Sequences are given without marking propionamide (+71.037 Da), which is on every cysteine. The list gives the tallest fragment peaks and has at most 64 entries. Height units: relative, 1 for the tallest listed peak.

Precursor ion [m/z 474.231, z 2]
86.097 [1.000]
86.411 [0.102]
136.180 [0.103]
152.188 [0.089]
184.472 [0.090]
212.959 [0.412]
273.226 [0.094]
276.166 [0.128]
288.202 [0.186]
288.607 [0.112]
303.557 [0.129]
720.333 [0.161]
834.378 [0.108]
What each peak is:
| m/z | ion |
|---|---|
| 276.166 | y2+ |
| 720.333 | y6+ |
| 834.378 | y7+ |
| 86.097 | immonium L/I |
What it could be:
  INNNSETR - 0.90
Modifications: none
Theoretical neutral mass: 946.4468 Da
Backbone bonds with an ion: 3 of 7
Protein: Acyl-CoA dehydrogenase family member 11 (ACAD11, Q0P5G8)
Location: 557-564

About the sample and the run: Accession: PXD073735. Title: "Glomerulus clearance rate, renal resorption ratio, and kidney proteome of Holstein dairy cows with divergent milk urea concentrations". The biological source of the sample is Bos taurus. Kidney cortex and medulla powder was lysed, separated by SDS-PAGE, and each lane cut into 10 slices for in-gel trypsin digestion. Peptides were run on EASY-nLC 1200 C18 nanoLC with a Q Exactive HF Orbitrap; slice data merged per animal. The digestion used trypsin. The instrument in this experiment was Q Exactive HF.